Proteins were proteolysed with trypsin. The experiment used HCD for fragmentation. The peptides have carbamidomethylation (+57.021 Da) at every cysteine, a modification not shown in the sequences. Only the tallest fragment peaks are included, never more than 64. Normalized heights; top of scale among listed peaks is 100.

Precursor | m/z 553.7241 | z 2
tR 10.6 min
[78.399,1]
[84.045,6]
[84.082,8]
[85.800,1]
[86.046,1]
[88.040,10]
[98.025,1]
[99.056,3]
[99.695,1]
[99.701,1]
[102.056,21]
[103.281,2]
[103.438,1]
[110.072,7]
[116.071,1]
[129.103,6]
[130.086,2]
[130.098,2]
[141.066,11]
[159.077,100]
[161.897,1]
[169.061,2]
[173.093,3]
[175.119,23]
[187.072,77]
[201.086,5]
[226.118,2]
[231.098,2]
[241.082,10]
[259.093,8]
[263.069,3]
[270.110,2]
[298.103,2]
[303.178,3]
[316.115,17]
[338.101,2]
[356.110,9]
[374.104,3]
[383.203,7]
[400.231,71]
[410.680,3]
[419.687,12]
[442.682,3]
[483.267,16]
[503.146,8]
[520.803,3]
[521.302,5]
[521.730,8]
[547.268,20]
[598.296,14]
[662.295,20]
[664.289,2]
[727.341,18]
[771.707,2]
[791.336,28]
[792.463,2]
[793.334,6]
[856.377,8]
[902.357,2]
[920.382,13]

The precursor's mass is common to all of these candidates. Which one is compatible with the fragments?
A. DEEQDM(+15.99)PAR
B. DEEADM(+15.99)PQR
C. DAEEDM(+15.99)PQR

C = DAEEDM(+15.99)PQR. Matching the b and y ions to the spectrum gives 1 for A, 5 for B and 9 for C.

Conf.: very strong, 99%
Annotated peaks: [(159.077, "a(2)"), (187.072, "b(2)"), (400.231, "y(3)"), (791.336, "y(6)"), (175.119, "y(1)"), (102.056, "immonium E"), (547.268, "y(4)"), (662.295, "y(5)"), (727.341, "y(6)-CH4SO"), (316.115, "b(3)"), (483.267, "y(4)-CH4SO"), (598.296, "y(5)-CH4SO"), (920.382, "y(7)"), (88.040, "a(1)"), (241.082, "int. EE-H2O"), (259.093, "int. EE"), (856.377, "y(7)-CH4SO"), (521.730, "p-CH4SO++"), (383.203, "y(3)-NH3"), (84.045, "immonium E-H2O"), (201.086, "int. AE"), (303.178, "y(2)"), (263.069, "int. DM(+15.99)"), (173.093, "int. AE-CO"), (298.103, "b(3)-H2O"), (169.061, "b(2)-H2O"), (231.098, "int. EE-CO"), (226.118, "int. PQ")]